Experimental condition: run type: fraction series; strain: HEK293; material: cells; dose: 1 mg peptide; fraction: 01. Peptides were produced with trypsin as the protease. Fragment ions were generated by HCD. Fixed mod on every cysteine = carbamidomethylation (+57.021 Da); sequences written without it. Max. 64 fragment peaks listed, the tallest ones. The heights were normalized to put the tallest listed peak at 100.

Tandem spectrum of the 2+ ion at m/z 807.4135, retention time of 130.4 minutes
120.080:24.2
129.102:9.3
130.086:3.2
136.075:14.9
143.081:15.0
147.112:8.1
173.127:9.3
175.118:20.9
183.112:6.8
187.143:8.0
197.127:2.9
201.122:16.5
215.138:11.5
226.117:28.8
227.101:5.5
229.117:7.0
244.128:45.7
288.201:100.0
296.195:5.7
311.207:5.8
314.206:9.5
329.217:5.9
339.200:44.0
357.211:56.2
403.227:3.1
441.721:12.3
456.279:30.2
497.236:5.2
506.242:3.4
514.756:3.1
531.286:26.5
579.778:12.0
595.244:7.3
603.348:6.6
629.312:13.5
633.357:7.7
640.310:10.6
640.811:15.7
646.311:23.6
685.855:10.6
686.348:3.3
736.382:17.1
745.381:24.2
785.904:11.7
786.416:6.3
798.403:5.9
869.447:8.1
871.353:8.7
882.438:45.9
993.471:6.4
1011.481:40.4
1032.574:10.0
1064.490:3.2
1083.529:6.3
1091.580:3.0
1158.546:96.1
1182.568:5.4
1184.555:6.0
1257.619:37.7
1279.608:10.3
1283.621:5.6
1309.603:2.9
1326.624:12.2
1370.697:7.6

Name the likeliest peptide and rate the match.
[Carbamyl]-VTLVFEHVDQDLR
ID confidence: very high

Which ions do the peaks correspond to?
175.118 = y1+, 288.201 = y2+, 403.227 = y3+, 531.286 = y4+, 646.311 = y5+, 745.381 = y6+, 882.438 = y7+, 441.721 = y7++, 1011.481 = y8+, 506.242 = y8++, 1158.546 = y9+, 579.778 = y9++, 1257.619 = y10+, 629.312 = y10++, 1370.697 = y11+, 685.855 = y11++, 736.382 = y12++, 143.081 = b1+, 244.128 = b2+, 357.211 = b3+, 456.279 = b4+, 603.348 = b5+, 869.447 = b7+, 1326.624 = b11+, 993.471 = y8-H2O+, 497.236 = y8-H2O++, 226.117 = b2-H2O+, 339.200 = b3-H2O+, 1309.603 = b11-NH3+, 329.217 = a3+, 798.403 = p-H2O++, 187.143 = int. TL-CO, 197.127 = int. TL-H2O, 201.122 = int. DL-CO, 215.138 = int. TL, 229.117 = int. DL, 296.195 = int. TLV-H2O, 314.206 = int. TLV, 120.080 = F immonium

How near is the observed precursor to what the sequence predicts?
Theory gives m/z 807.4177; the error is then -5.2 ppm.

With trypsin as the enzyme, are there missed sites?
It has none.